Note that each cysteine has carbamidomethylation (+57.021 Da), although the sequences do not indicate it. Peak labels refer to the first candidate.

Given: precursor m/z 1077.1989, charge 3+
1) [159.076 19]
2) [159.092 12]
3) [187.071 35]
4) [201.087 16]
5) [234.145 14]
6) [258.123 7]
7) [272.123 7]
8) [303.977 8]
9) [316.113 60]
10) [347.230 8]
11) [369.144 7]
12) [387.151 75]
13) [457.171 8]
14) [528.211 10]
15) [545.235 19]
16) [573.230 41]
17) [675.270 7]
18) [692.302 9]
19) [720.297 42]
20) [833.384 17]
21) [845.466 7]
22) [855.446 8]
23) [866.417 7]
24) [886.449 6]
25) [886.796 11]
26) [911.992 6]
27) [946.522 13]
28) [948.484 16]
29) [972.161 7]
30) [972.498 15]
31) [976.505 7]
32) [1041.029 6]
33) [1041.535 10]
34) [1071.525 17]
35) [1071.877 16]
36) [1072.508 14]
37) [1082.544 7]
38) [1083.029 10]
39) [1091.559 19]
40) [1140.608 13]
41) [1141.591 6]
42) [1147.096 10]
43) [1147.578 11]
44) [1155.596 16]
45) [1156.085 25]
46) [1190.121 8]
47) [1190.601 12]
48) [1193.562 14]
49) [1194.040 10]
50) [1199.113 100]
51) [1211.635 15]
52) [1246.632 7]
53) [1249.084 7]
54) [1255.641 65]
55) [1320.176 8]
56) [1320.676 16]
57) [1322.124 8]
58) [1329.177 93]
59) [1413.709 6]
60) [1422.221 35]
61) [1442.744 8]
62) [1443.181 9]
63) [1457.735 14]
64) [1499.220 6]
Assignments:
| m/z | ion |
|---|---|
| 234.145 | y2 |
| 347.230 | y3 |
| 845.466 | y7 |
| 946.522 | y8 |
| 1140.608 | y10 |
| 1211.635 | y11 |
| 855.446 | y15^2 |
| 911.992 | y16^2 |
| 976.505 | y17^2 |
| 1041.029 | y18^2 |
| 1091.559 | y19^2 |
| 1155.596 | y20^2 |
| 1199.113 | y21^2 |
| 1255.641 | y22^2 |
| 1329.177 | y23^2 |
| 1422.221 | y24^2 |
| 1457.735 | y25^2 |
| 972.161 | y25^3 |
| 187.071 | b2 |
| 316.113 | b3 |
| 387.151 | b4 |
| 573.230 | b5 |
| 720.297 | b6 |
| 833.384 | b7 |
| 1082.544 | y19-18^2 |
| 1190.601 | y21-17^2 |
| 1246.632 | y22-18^2 |
| 1320.176 | y23-18^2 |
| 1320.676 | y23-17^2 |
| 1413.709 | y24-17^2 |
| 369.144 | b4-18 |
| 159.076 | a2 |
| 545.235 | a5 |
| 692.302 | a6 |
| 1071.525 | precursor-17^3 |
| 201.087 | int. AE |
| 258.123 | int. AW |
| 272.123 | int. AEA |
| 159.092 | immonium W |
| 972.498 | y25^3+i |
| 1041.535 | y18^2+i |
Matches:
- DAEAWFISQTEELNREVAGHTEQLQISK (0.99)
Formula: C140H217N39O49; Species: Bos taurus; Observed mass: 3228.575 Da

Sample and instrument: The sample was obtained from Bos taurus. Protease for the digest: trypsin. How were the spectra acquired? On Q Exactive HF, using HCD.